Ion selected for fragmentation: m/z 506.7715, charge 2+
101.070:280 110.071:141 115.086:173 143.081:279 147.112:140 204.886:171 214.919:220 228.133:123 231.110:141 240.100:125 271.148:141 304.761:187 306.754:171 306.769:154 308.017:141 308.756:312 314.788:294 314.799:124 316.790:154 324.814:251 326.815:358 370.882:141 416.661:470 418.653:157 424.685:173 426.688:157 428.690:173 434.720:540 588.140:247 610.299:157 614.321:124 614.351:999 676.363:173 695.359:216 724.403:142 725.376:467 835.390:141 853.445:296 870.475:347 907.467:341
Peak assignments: 614.35 (y5+), 725.38 (y6-NH3+), 870.48 (y7+), 853.45 (y7-NH3+), 101.07 (imm Q), 143.08 (b2+), 115.09 (a2+), 724.40 (y6-H2O+), 147.11 (y1+)
Leading candidate: AAQQPQELK, probability 35%

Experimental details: The protease here was trypsin. Acquired on Orbitrap Fusion.